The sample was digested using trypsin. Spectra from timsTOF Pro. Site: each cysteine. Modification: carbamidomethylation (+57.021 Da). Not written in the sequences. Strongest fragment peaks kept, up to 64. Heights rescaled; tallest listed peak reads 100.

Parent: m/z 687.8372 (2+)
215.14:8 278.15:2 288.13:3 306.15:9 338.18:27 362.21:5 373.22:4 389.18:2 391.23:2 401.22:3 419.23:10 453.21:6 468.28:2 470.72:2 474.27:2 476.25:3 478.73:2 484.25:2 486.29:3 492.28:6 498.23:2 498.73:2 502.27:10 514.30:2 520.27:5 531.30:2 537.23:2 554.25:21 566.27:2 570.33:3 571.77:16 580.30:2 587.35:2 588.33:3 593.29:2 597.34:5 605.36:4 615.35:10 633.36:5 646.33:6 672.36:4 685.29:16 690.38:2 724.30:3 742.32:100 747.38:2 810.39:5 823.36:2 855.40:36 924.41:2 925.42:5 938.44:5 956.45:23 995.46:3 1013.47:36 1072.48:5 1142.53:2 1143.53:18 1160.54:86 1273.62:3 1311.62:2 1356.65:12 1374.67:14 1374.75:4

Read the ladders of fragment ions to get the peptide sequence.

Precursor (2+) at m/z 687.8372: neutral mass 1373.660 Da.

From a start of water plus a proton (19.018), the y ions read from the C-terminal end:
y2 338.18: +319.16 = possibly R + Y (order not shown)
y3 453.21: +115.03 = D
y4 554.25: +101.04 = T
y5 685.29: +131.04 = M
y6 742.32: +57.03 = G
y7 855.40: +113.08 = L/I
y8 956.45: +101.05 = T
y9 1013.47: +57.02 = G
y10 1160.54: +147.07 = F
y11 1273.62: +113.08 = L/I
Last y ion to MH+: 101.05 = T

b series, read from the N-terminus, beginning at a proton (1.007):
b2 215.14: +214.13 = possibly L/I + T (order not shown)
b3 362.21: +147.07 = F
b4 419.23: +57.02 = G
b5 520.27: +101.04 = T
b6 633.36: +113.09 = L/I
b7 690.38: +57.02 = G

Together the steps give TLFGTLGMTD[gap 319.16], with each open stretch written as its mass. Each L may be isoleucine.

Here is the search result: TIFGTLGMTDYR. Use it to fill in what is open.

319.16 Da is YR, whose residues add up to 319.164.
Its calculated mass is 1373.665 Da, and the precursor gives 1373.660.

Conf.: 0.99
Ions assigned: y6 742.32 | y10 1160.54 | y7 855.40 | y9 1013.47 | y2 338.18 | y8 956.45 | y4 554.25 | y5 685.29 | y10-H2O²⁺ 571.77 | prec 1374.67 | b6-H2O 615.35 | b5-H2O 502.27 | b4 419.23 | FGT internal 306.15 | b2 215.14 | y3 453.21 | a5 492.28 | b5 520.27 | b6 633.36 | b3 362.21 | y8-H2O 938.44 | a6 605.36 | y11 1273.62 | FGT-H2O internal 288.13 | b4-H2O 401.22 | y9-H2O 995.46 | y6-H2O 724.30 | y10-H2O 1142.53 | y8²⁺ 478.73 | a4 391.23 | y9-H2O²⁺ isotope 498.73 | y4-NH3 537.23 | y9-H2O²⁺ 498.23 | b7 690.38